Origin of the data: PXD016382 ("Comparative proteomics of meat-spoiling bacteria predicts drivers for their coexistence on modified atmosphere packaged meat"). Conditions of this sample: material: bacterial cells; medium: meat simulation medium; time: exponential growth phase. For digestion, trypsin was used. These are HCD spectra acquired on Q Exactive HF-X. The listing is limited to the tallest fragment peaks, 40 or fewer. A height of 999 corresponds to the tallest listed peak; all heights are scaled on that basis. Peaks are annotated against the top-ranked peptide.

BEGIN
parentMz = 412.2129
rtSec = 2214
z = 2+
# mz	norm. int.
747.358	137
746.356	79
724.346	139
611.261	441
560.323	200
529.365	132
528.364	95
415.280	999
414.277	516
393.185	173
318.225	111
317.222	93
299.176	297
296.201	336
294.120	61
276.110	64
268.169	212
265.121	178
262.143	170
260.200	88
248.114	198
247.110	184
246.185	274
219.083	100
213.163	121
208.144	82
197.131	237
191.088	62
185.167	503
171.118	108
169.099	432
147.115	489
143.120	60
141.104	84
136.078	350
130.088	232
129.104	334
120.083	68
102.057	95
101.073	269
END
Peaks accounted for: 129.104: y1-18 | 130.088: y1-17 | 147.115: y1 | 185.167: a2 | 213.163: b2 | 262.143: y2 | 393.185: y3 | 611.261: y5 | 724.346: y6
Matches:
- VLSMMDK, very strong
PTMs: none; Precursor mass error: +16.1 ppm; Backbone bonds with an ion: 5 of 6; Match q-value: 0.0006; Taxon: Carnobacterium maltaromaticum; Precursor neutral mass: 822.411 Da; Order not fixed by the main ion series: S3-M4